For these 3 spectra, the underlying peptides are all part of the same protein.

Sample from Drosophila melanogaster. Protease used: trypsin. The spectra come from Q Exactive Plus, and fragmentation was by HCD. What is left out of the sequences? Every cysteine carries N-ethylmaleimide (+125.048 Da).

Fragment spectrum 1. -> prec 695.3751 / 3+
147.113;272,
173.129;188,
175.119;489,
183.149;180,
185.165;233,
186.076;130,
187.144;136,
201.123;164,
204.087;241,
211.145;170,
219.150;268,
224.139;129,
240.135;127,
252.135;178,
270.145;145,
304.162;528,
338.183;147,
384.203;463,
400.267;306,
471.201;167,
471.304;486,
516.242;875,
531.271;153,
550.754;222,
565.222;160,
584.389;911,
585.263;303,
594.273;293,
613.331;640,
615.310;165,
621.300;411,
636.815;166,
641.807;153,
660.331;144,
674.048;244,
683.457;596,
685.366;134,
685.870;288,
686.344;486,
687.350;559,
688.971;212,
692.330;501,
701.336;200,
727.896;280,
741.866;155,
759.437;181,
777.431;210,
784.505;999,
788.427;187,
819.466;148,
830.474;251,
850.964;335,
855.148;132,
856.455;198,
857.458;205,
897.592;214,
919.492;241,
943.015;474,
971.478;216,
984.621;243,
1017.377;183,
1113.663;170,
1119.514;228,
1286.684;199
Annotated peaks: 175.119 is y1, 400.267 is y3, 471.304 is y4, 584.389 is y5, 683.457 is y6, 784.505 is y7, 897.592 is y8, 984.621 is y9, 1113.663 is y10, 727.896 is y13^2+, 777.431 is y14^2+, 850.964 is y15^2+, 919.492 is y16^2+, 613.331 is y16^3+, 384.203 is b3, 531.271 is b4, 550.754 is b9^2+, 594.273 is b10^2+, 701.336 is b12^2+, 585.263 is b10-18^2+, 641.807 is b11-18^2+, 692.330 is b12-18^2+, 741.866 is b13-18^2+, 219.150 is a2, 674.048 is p-64^3+, 173.129 is internal SI-28, 201.123 is internal SI
Candidates, best first: {"FVHFVGHM[+15.9949]ESITVLAPKR": 0.99}

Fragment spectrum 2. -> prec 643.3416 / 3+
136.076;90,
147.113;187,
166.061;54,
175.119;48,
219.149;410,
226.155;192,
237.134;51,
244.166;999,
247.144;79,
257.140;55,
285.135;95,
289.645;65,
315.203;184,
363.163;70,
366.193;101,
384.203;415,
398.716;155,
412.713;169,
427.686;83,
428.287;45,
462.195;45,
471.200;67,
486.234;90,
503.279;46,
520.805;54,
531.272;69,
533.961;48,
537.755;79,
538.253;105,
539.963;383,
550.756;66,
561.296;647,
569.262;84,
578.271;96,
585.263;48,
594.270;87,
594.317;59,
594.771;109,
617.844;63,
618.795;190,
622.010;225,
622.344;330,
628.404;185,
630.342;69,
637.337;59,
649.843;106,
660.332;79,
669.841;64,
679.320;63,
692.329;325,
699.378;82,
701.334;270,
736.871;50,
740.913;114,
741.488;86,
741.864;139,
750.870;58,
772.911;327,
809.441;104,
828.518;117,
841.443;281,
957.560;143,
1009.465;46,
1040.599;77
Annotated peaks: 147.113 is y1, 244.166 is y2, 315.203 is y3, 428.287 is y4, 628.404 is y6, 741.488 is y7, 828.518 is y8, 957.560 is y9, 649.843 is y12^2+, 699.378 is y13^2+, 772.911 is y14^2+, 841.443 is y15^2+, 561.296 is y15^3+, 594.317 is y16^3+, 247.144 is b2, 384.203 is b3, 531.272 is b4, 630.342 is b5, 412.713 is b7^2+, 486.234 is b8^2+, 550.756 is b9^2+, 594.270 is b10^2+, 701.334 is b12^2+, 750.870 is b13^2+, 226.155 is y2-18, 1040.599 is y10-64, 617.844 is y12-64^2+, 740.913 is y14-64^2+, 809.441 is y15-64^2+, 366.193 is b3-18, 585.263 is b10-18^2+, 692.329 is b12-18^2+, 741.864 is b13-18^2+, 219.149 is a2, 503.279 is a4, 622.010 is p-64^3+, 637.337 is p-18^3+, 237.134 is internal VH, 257.140 is internal HF-28, 285.135 is internal HF, 594.771 is b10^2+ isotope, 622.344 is p-64^3+ isotope
Candidates, best first: {"FVHFVGHM[+15.9949]ESITVLAPK": 0.99}

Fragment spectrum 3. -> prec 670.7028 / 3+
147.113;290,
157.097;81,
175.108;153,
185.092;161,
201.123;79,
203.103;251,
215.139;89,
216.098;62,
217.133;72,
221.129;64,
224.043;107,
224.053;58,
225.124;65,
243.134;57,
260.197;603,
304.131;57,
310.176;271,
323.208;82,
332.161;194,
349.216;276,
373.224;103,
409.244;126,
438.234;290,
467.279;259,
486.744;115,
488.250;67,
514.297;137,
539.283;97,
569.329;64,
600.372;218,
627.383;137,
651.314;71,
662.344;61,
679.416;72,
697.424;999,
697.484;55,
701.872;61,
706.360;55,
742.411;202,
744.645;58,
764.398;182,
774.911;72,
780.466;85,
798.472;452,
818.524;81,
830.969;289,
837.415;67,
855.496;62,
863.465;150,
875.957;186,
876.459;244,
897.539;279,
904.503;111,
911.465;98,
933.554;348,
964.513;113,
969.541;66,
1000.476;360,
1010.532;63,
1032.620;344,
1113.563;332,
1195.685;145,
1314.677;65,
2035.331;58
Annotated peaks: 147.113 is y1, 260.197 is y2, 600.372 is y5, 697.424 is y6, 349.216 is y6^2+, 798.472 is y7, 897.539 is y8, 830.969 is y14^2+, 904.503 is y15^2+, 203.103 is b2, 837.415 is b7, 1000.476 is b8, 1113.563 is b9, 875.957 is b15^2+, 679.416 is y6-18, 780.466 is y7-18, 185.092 is b2-18, 332.161 is b3-18, 175.108 is a2, 201.123 is internal VT, 323.208 is internal PPK, 373.224 is internal PFK, 438.234 is internal PPKD, 488.250 is internal PFKD, 651.314 is internal PFKDY, 764.398 is internal PFKDYI, 876.459 is b15^2+ isotope
Candidates, best first: {"TTFPFKDYIVTPPKDLK": 0.99}

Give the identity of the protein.
Adipocyte plasma membrane-associated protein Hemomucin (Hmu, Q9VB46).

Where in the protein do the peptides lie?
TTFPFKDYIVTPPKDLK (31-47), FVHFVGHMESITVLAPK (340-356), FVHFVGHMESITVLAPKR (340-357).

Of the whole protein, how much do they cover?
Covered: 35 of 579 residues = 6%.